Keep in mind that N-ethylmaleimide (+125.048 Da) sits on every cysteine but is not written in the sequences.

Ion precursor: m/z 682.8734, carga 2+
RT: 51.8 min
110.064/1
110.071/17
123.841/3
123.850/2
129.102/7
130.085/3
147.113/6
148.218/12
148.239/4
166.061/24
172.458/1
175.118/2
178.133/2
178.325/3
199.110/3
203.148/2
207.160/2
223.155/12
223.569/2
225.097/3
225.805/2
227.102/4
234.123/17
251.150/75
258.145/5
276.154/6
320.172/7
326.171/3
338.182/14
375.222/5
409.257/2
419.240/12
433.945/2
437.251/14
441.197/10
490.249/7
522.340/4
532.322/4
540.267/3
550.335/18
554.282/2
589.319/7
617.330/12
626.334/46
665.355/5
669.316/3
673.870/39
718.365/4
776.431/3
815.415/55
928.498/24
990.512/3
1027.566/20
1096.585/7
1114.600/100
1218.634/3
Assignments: y1 +K at 147.11; y2 +E at 276.15; y3 +V at 375.22; y4 +D at 490.25; y5 +V at 589.32; y6 +E at 718.37; y7 +P at 815.42; y8 +L at 928.50; y9 +V at 1027.57; y10 +S at 1114.60; y11²⁺ +H at 626.33; b2 +IH at 251.15; b3 +S at 338.18; b4 +V at 437.25; b5 +L at 550.34; b7 +PE at 776.43; b11 at 1218.63; y1-H2O at 129.10; y1-NH3 at 130.09; y2-H2O at 258.15; y10-H2O at 1096.59; y11-H2O²⁺ at 617.33; b3-H2O at 320.17; b4-H2O at 419.24; b5-H2O at 532.32; a2 at 223.16; a4 at 409.26; a5 at 522.34; parent-H2O²⁺ at 673.87; internal-PE-CO at 199.11; internal-HS at 225.10; internal-PE at 227.10; internal-PEV at 326.17; internal-PEVD at 441.20; internal-PEVDV at 540.27; imm(H) at 110.07
ID: IHSVLPEVDVEK
ID confidence: 50%
Other candidates: IHSVIPEVDVEK (50%)
Neutral mass: 1363.732 Da

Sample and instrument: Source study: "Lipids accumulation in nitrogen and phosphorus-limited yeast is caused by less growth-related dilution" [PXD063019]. Species in the dataset: Yarrowia lipolytica and Rhodotorula toruloides. The digesting enzyme was trypsin. Tandem mass spectra were obtained by HCD.